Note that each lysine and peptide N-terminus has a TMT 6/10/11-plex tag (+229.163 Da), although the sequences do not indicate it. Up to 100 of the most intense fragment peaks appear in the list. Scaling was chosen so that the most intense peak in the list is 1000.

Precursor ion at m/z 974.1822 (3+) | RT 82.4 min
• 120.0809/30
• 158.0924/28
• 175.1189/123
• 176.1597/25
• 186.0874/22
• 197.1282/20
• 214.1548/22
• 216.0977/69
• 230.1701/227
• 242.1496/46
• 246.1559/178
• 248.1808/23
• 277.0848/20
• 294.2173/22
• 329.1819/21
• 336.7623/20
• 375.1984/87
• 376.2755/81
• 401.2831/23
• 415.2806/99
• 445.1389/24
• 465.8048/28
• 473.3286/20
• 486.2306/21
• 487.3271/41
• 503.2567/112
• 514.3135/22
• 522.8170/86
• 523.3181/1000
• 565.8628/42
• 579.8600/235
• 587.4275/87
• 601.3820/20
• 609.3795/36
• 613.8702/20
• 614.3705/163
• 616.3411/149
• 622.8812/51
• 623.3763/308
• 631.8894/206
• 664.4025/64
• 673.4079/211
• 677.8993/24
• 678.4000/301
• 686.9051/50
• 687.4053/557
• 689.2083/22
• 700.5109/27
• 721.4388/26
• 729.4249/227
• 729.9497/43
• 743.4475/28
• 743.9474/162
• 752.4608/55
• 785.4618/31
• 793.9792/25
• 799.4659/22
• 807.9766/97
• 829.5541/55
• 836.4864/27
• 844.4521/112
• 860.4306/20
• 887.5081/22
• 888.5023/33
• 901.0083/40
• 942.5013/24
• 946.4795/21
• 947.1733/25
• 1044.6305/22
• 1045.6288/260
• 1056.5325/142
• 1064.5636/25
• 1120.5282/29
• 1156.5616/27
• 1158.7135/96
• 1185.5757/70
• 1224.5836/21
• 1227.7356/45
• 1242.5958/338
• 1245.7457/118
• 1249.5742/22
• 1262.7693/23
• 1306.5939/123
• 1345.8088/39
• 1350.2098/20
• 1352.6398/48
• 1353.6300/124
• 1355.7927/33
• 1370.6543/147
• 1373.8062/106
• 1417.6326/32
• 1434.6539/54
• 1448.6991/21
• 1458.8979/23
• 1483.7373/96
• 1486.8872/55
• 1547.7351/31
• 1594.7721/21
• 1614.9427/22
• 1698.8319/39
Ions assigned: 523.3181 = b5++, 687.4053 = b8++, 1242.5958 = y11-CH4SO, 623.3763 = b7++, 678.4000 = b8-H2O++, 1045.6288 = b5, 579.8600 = b6++, 230.1701 = tag ion, 729.4249 = y6, 246.1559 = y2, 614.3705 = b7-H2O++, 743.9474 = b9++, 616.3411 = y5, 1370.6543 = y12-CH4SO, 1056.5325 = y9-CH4SO, 1306.5939 = y11, 175.1189 = y1, 1245.7457 = b7, 503.2567 = y4, 844.4521 = y7, 1373.8062 = b8, 415.2806 = b3++, 807.9766 = b10++, 1483.7373 = y13-CH4SO, 1158.7135 = b6, 375.1984 = y3, 587.4275 = b1, 1185.5757 = y10-CH4SO, 216.0977 = internal SQ, 1486.8872 = b9, 829.5541 = b3, 1434.6539 = y12, 242.1496 = internal QL, 1227.7356 = b7-H2O, 901.0083 = b12++, 1345.8088 = a8, 1698.8319 = y15-CH4SO, 1355.7927 = b8-H2O, 1417.6326 = y12-NH3, 1547.7351 = y13, 1120.5282 = y9, 465.8048 = b4++, 158.0924 = y1-NH3, 700.5109 = b2, 836.4864 = b11++, 1458.8979 = a9, 186.0874 = internal QG, 294.2173 = b1++, 514.3135 = b5-H2O++, 214.1548 = internal QL-CO, 799.4659 = b10-NH3++, 1249.5742 = y10, 1614.9427 = b10, 329.1819 = internal ISQ, 486.2306 = y4-NH3, 277.0848 = internal EM[+15.9949]
Assignment: KLETDISQLQGEM[+15.9949]EDILQEAR - high
Precursor mass error: -0.6 ppm | Cleavages seen: 19 of 20

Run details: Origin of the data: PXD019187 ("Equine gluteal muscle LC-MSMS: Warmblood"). Sample species: Equus caballus. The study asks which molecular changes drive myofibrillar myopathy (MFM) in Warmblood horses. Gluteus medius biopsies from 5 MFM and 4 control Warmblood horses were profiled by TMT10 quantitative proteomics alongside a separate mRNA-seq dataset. Experimental condition: strain: Warmblood; material: gluteus medius muscle; mixed groups: myofibrillar myopathy and control horses in one TMT10 set; extract: RIPA buffer protein extract, tryptic peptides. Proteolysis: trypsin. These spectra were measured on Q Exactive HF.